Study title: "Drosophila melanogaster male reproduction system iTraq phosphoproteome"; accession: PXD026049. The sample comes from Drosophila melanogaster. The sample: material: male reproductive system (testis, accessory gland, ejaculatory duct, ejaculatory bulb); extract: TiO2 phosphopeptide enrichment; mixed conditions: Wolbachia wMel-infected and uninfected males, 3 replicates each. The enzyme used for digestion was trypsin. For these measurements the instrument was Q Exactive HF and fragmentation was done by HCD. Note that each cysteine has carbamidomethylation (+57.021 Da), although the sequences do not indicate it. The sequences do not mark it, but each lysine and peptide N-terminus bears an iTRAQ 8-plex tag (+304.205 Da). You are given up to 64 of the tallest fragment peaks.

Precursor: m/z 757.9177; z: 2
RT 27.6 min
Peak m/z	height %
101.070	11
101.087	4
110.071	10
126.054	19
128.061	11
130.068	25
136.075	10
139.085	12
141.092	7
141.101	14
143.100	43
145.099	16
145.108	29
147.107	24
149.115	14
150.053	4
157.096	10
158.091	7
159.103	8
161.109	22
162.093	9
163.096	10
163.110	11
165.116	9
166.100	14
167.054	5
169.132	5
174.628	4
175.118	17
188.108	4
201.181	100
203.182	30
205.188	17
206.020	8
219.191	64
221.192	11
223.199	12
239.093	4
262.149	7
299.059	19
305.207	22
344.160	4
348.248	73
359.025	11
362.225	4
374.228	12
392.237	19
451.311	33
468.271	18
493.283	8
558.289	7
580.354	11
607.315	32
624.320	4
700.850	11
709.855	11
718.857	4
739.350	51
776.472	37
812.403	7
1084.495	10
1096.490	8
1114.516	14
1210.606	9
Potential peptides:
* STMDPVEK 90%
Chemical formula: C51[13C]14H111N15[15N]2O21S
Precursor error: -4.2 ppm
Matched intensity: 17%
Backbone bonds with an ion: 6 of 7
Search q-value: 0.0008
Protein match: Heat shock 70 kDa protein cognate 4 (Hsc70-4, P11147)
Position in protein: 312-319
Fragment matches: [(739.35, "b4"), (776.47, "y4"), (451.31, "y1"), (305.21, "tag ion"), (392.24, "b1"), (580.35, "y2"), (493.28, "b2"), (624.32, "b3")]